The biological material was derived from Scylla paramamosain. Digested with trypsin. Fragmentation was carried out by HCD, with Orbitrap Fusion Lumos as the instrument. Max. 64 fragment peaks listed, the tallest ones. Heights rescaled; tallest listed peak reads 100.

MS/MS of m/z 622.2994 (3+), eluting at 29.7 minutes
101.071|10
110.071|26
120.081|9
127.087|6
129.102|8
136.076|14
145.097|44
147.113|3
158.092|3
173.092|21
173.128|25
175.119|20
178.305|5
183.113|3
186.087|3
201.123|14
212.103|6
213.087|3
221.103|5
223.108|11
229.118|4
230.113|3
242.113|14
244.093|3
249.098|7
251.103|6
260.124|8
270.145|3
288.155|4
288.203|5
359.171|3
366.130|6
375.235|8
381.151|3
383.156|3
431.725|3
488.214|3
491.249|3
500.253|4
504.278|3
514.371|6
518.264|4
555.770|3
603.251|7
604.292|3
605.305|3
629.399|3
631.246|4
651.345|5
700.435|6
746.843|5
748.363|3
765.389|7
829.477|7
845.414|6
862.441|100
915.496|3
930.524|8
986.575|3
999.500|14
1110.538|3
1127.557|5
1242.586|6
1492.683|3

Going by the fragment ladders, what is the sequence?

The precursor's neutral mass is 1863.876 Da, given m/z 622.2994 and charge 3+.

Starting from water plus a proton (19.018), the y series reads from the C-terminus:
y1 175.119: +156.101 = R
y2 288.203: +113.084 = L/I
y3 375.235: +87.032 = S
y4 504.278: +129.043 = E
y5 651.345: +147.067 = F
y6 765.389: +114.044 = N
y7 862.441: +97.052 = P
y8 999.500: +137.059 = H
y9 1127.557: +128.057 = Q
y10 1242.586: +115.029 = D
y12 1492.683: +250.097 = possibly C + F, or S + Y (order not shown)
Subtracting the last y ion from MH+: 372.20 = a gap (residues unknown)

b ions in order from the N-terminus, measured from a proton (1.007):
b2 173.092: +172.085 = possibly A + T (order not shown)
b3 260.124: +87.032 = S

Across the two ladders, b 260.124 to the complement of y 1492.683: 113.08 = L/I

Sequence with mass gaps: (172.085 Da)SL(250.097 Da)DQHPNFESLR. L = Leu or Ile.

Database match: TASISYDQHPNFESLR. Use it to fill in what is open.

172.085: TA, 172.085 by calculation
250.097: SY, 250.095 by calculation
Peptide mass: 1863.875 Da (calculated).

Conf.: 0.99
Ion assignments: 101.071 is immonium Q, 110.071 is immonium H, 120.081 is immonium F, 136.076 is immonium Y, 145.097 is a2, 158.092 is y1-NH3, 173.092 is b2, 173.128 is internal SI-CO, 175.119 is y1, 183.113 is internal SI-H2O, 201.123 is internal SI, 212.103 is internal PN, 223.108 is internal SY-CO, 242.113 is b3-H2O, 244.093 is internal DQ, 251.103 is internal SY, 260.124 is b3, 270.145 is internal SIS-H2O, 288.155 is internal SIS, 288.203 is y2, 359.171 is internal PNF, 366.130 is internal SYD, 375.235 is y3, 381.151 is internal DQH, 431.725 is y7 2+, 488.214 is internal PNFE, 491.249 is y8-H2O 2+, 500.253 is y8 2+, 504.278 is y4, 555.770 is y9-NH3 2+, 651.345 is y5, 746.843 is y12 2+, 748.363 is y6-NH3, 765.389 is y6, 845.414 is y7-NH3, 862.441 is y7, 999.500 is y8, 1110.538 is y9-NH3, 1127.557 is y9, 1242.586 is y10, 1492.683 is y12